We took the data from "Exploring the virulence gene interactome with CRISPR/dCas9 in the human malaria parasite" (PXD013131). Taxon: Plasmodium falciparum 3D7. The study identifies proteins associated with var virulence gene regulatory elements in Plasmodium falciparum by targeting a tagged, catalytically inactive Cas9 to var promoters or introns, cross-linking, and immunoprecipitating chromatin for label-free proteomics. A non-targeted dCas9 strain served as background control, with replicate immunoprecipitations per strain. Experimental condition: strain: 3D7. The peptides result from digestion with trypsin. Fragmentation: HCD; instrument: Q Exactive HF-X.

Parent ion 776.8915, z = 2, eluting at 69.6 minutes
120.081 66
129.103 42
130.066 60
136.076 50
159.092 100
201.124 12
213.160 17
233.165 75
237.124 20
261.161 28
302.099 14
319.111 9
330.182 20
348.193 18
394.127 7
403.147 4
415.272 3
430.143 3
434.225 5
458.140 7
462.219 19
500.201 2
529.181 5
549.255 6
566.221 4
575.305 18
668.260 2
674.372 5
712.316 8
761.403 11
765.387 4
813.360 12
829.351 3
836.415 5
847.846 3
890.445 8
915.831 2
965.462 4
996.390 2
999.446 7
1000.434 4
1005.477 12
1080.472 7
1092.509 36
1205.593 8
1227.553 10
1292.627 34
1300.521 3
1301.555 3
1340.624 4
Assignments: y4 = 462.219 | y5 = 575.305 | y6 = 674.372 | y7 = 761.403 | y8 = 890.445 | y9 = 1005.477 | y10 = 1092.509 | y11 = 1205.593 | y12 = 1292.627 | b2 = 261.161 | b3 = 348.193 | y1-H2O = 129.103 | b3-H2O = 330.182 | a2 = 233.165 | int. LS = 201.124 | int. VL = 213.160 | immonium F = 120.081
ID: FLSLSDESVLGEEK, probability 0.99
Elemental formula: C68H109N15O26 | Theoretical neutral mass: 1551.7668 Da | Precursor mass error: +1.0 ppm | Intensity explained: 53% | Protein: Endoplasmin, putative (PF3D7_1222300, Q8I0V4) | Residues: 116-129 | Species: Plasmodium falciparum